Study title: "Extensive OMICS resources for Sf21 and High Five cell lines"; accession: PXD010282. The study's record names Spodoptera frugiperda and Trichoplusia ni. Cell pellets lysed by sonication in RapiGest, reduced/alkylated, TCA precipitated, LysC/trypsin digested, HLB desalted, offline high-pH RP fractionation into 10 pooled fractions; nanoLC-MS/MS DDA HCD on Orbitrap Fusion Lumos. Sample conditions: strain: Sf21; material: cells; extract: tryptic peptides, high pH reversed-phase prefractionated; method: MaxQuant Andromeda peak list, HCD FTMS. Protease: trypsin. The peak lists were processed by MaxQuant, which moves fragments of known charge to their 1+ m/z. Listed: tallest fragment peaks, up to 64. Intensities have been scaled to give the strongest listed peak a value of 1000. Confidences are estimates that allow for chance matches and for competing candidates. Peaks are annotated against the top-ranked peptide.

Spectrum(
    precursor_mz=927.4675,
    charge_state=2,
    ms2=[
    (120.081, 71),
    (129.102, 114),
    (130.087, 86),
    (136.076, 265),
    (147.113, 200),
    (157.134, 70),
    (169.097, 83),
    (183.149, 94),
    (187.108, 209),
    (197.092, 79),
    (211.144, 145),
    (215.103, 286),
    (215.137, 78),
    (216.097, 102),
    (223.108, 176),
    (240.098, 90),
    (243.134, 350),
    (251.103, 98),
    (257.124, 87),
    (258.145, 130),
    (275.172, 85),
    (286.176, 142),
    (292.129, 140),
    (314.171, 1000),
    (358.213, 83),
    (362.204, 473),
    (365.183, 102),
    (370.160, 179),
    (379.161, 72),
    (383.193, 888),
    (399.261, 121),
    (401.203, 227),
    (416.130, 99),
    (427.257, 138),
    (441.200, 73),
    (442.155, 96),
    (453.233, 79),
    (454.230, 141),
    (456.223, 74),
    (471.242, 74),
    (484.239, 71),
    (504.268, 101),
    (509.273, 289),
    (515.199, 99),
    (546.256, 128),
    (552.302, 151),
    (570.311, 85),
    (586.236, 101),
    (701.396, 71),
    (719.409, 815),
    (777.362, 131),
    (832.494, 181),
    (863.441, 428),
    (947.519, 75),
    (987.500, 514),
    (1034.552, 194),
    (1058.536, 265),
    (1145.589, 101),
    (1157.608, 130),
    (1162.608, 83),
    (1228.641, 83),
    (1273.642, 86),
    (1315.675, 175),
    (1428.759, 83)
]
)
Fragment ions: imm(F) = 120.081; y1-H2O = 129.102; y1-NH3 = 130.087; imm(Y) = 136.076; y1 = 147.113; internal-LP-CO = 183.149; a2 = 187.108; b2-H2O = 197.092; internal-LP = 211.144; b2 = 215.103; internal-QS = 216.097; internal-SY-CO = 223.108; internal-SY = 251.103; internal-QQ = 257.124; y2-NH3 = 258.145; y2 = 275.172; a3 = 286.176; internal-YQ = 292.129; b3 = 314.171; internal-PLF = 358.213; y3 = 362.204; internal-SYQ = 379.161; b4-H2O = 383.193; b4 = 401.203; y4 = 509.273; b5-H2O = 546.256; y6-H2O = 701.396; y6 = 719.409; y7 = 832.494; y8 = 947.519; y9 = 1034.552; y10-NH3 = 1145.589; y10 = 1162.608; y11-NH3 = 1273.642
Potential peptides:
1. (fo)-SVVSYQQSDLPLFSQK - high
Chemical formula: C83H128N20O28
Theoretical neutral mass: 1852.9207 Da
Error: -0.1 ppm
Share of listed intensity explained: 63%
Bond coverage: 12 of 15
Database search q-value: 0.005
Stretches of unproven order: S1-V2, Y5-Q6, P11-L12